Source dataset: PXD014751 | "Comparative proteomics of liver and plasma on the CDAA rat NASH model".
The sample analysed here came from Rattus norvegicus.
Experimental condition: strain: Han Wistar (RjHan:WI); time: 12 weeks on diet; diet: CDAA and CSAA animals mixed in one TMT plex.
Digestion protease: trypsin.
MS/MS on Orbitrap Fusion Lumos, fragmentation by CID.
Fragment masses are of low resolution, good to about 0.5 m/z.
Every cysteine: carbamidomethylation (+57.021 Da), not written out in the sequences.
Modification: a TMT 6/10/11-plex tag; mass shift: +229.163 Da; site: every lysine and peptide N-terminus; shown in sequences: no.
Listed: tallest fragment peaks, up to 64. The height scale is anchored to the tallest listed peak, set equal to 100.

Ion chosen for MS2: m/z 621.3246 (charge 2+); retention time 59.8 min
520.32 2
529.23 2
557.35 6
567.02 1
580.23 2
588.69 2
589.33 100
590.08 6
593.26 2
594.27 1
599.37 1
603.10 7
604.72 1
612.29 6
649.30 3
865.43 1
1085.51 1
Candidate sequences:
1. M(ox)TDESGK (fair, 75%)
Observed mass: 1240.635 Da
Peak identities: 520.32 = y3; 593.26 = b3; 612.29 = parent-H2O 2+; 649.30 = y4